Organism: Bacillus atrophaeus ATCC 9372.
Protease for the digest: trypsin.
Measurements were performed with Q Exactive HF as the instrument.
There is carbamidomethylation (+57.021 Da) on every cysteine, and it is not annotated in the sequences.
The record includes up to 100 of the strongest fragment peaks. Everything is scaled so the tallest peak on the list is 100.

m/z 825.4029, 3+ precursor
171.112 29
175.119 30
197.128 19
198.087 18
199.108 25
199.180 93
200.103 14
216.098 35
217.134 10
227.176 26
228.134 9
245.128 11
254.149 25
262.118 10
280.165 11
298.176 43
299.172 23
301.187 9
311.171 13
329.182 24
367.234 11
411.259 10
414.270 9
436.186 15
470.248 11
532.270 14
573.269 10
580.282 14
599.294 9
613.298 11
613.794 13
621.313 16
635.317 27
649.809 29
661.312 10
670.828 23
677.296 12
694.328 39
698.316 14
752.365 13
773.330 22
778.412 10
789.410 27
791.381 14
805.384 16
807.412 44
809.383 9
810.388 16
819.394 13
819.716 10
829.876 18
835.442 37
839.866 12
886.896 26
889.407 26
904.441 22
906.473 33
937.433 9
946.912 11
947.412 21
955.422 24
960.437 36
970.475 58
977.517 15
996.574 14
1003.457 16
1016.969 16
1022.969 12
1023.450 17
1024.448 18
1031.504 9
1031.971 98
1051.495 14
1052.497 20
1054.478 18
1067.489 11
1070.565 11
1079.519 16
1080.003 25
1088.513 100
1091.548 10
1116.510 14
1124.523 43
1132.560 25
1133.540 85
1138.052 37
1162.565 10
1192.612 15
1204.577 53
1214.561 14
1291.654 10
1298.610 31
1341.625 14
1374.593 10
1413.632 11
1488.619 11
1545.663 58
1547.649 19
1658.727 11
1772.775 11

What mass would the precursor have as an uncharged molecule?
The neutral mass is 2473.187 Da, from (m/z − 1.00728) × 3.

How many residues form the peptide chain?
Peptide length = 21 residues.

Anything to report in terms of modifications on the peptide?
Negative.

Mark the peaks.
175.119 y1 +R, 532.270 y4 +ELD, 661.312 y5 +E, 789.410 y6 +K, 904.441 y7 +D, 1051.495 y8 +F, 1214.561 y9 +Y, 1374.593 y10 +C, 1488.619 y11 +N, 1545.663 y12 +G, 773.330 y12 2+, 1658.727 y13 +I, 829.876 y13 2+, 1772.775 y14 +N, 886.896 y14 2+, 960.437 y15 2+ +F, 1016.969 y16 2+ +L, 1052.497 y17 2+ +A, 1124.523 y19 2+ +GS, 227.176 b2 +LI, 199.180 a2, 819.394 parent-H2O 3+, 819.716 parent-NH3 3+, 198.087 int(GSA-H2O), 216.098 int(GSA), 329.182 int(IGSA)

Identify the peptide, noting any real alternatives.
{"LIGSALFNIGNCYFDKEELDR": "high, 99%"}
Probably co-isolated: VMKELGVEALIVTNAAGGINTAFR, 3+, precursor 825.45. Ions: 835.442 y8, 906.473 y9, 977.517 y10, 1091.548 y11